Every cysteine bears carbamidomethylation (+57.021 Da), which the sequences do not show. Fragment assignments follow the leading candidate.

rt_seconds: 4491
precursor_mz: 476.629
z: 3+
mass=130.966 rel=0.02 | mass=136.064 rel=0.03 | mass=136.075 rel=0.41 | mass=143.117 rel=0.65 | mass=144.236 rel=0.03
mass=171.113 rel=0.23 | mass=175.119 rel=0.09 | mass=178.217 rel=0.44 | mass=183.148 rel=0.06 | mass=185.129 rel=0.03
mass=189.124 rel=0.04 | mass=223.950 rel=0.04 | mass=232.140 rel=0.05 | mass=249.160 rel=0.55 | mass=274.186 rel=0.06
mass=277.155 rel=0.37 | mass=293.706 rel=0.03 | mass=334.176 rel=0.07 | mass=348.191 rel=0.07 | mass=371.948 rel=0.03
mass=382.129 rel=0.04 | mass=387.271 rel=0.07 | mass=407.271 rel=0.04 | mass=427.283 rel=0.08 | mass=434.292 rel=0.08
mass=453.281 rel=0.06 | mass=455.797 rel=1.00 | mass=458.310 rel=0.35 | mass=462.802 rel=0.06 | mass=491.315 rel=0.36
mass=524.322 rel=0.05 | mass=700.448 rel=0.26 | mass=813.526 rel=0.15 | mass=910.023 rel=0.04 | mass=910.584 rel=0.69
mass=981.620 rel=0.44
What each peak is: y1 +R at 175.119 | y2 +V at 274.186 | y3 +L at 387.271 | y4 +A at 458.310 | y5 +K[+114.0429] at 700.448 | y6 +L at 813.526 | y6(2+) at 407.271 | y7 +P at 910.584 | y7(2+) at 455.797 | y8 +A at 981.620 | y8(2+) at 491.315 | b2 +AV at 171.113 | b3 +Y at 334.176 | a2 at 143.117 | internal IA at 185.129 | internal YI-CO at 249.160 | internal YI at 277.155 | internal YIA at 348.191 | internal PLK[+114.0429] at 453.281 | internal APLK[+114.0429] at 524.322 | imm. Y at 136.075
Leading candidate: AVYIAPLK[+114.0429]ALVR (confidence 99%)
Monoisotopic mass: 1426.8660 Da
Protein match: Activating signal cointegrator 1 complex subunit 3 (ASCC3, Q8N3C0)
Organism: Homo sapiens
Precursor neutral mass: 1426.865 Da
Order not shown by the fragments: A1-V2

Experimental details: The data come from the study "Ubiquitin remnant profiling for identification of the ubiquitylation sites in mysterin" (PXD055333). This sample is of Homo sapiens origin. Recorded for this sample: strain: HEK293T; material: cells; extract: K-ε-GG ubiquitin remnant peptide enrichment. Digested with trypsin. For these measurements the instrument was Orbitrap Fusion Lumos and fragmentation was done by HCD.